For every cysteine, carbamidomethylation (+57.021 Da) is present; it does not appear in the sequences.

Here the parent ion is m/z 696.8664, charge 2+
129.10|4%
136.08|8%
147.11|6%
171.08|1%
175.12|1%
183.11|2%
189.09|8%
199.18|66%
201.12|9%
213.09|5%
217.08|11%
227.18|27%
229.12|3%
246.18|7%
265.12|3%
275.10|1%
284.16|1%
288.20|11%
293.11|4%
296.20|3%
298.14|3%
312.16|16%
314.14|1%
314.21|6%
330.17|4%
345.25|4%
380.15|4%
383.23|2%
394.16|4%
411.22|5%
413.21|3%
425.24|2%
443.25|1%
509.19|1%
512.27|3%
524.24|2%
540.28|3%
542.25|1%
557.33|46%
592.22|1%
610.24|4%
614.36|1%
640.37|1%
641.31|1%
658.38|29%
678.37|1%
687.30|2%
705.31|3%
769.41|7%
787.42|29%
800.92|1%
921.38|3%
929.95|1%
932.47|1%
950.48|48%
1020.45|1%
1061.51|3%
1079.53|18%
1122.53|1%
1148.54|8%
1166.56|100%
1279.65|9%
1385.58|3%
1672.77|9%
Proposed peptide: LLSEYETPDVVK
Match confidence: tentative
Next best: ILSEYETPDVVK, tentative
The I/L forms fit the peaks equally well.
Precursor neutral mass: 1391.718 Da
Explained peaks (best match): y1-H2O at 129.10, Y immonium at 136.08, y1 at 147.11, int LS-H2O at 183.11, int SE-CO at 189.09, a2 at 199.18, int LS at 201.12, int PD at 213.09, int SE at 217.08, b2 at 227.18, y2 at 246.18, int EY-CO at 265.12, int EY-H2O at 275.10, int EY at 293.11, b3-H2O at 296.20, int PDV at 312.16, int TPD at 314.14, b3 at 314.21, int LSE at 330.17, y3 at 345.25, int SEY at 380.15, int YET at 394.16, int PDVV at 411.22, int TPDV at 413.21, b4-H2O at 425.24, b4 at 443.25, int SEYE at 509.19, y5 at 557.33, y6-H2O at 640.37, y6 at 658.38, y7-H2O at 769.41, y7 at 787.42, y8-H2O at 932.47, y8 at 950.48, y9-H2O at 1061.51, y9 at 1079.53, y10-H2O at 1148.54, y10 at 1166.56, y11 at 1279.65

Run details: The study's record names Spodoptera frugiperda and Trichoplusia ni. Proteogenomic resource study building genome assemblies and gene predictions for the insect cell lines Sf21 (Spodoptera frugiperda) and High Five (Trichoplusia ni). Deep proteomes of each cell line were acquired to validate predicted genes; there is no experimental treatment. The sample: strain: High Five; material: cells; extract: tryptic peptides, high pH reversed-phase prefractionated; method: MaxQuant Andromeda peak list, HCD FTMS. The proteins were cleaved with trypsin. Fragments with a clear isotope pattern were recalculated as singly charged ions.